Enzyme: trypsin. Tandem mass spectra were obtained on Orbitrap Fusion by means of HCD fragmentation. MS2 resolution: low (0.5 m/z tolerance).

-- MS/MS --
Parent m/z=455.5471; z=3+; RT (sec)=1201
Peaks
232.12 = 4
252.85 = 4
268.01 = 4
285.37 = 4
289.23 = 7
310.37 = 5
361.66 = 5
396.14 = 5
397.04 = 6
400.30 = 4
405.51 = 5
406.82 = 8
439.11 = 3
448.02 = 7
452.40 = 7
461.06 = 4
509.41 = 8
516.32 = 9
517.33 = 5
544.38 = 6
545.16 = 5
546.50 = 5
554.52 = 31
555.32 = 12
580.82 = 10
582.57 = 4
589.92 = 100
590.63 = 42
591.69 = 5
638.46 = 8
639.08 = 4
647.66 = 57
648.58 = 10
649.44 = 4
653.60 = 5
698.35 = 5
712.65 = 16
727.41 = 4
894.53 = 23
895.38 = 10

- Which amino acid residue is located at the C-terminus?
  Arginine, written R.

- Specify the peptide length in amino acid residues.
  It contains 15 residues.

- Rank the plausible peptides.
  1. ADAGRPGSGSGYGGR: confident

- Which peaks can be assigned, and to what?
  {"y3": 289.23, "y10²⁺": 448.02, "y4": 452.40, "y5": 509.41, "y12²⁺": 554.52, "y13-H2O²⁺": 580.82, "y13²⁺": 589.92, "y14²⁺": 647.66, "y7": 653.60, "b8": 712.65, "y10": 894.53, "y10+i": 895.38}

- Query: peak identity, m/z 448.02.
  m/z 448.02 is labelled y10²⁺, which refers to the last 10 residues (PGSGSGYGGR), charge 2+.

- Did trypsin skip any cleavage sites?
  None were missed.